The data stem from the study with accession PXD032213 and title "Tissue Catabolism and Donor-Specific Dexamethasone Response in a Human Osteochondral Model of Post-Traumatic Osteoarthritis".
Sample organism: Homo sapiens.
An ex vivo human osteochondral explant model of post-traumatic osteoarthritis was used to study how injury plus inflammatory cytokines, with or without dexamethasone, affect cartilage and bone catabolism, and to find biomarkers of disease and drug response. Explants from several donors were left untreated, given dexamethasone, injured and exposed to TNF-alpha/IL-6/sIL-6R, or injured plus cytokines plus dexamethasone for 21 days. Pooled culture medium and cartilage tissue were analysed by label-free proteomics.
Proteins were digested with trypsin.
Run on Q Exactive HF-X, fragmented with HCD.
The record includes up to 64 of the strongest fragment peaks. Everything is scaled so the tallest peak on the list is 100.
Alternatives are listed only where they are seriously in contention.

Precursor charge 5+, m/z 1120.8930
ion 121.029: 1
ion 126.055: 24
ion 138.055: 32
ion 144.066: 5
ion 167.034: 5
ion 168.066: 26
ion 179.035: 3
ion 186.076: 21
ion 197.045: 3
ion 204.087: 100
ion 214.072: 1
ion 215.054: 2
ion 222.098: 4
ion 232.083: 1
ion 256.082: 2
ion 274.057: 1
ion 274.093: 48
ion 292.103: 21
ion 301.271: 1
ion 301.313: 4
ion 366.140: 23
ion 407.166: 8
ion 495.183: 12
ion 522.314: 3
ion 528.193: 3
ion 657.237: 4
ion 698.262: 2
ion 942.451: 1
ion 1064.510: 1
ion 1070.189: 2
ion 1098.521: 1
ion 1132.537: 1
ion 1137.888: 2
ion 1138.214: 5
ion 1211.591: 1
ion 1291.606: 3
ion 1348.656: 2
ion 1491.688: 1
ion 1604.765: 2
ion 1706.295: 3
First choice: unassigned
Neutral mass: 5599.429 Da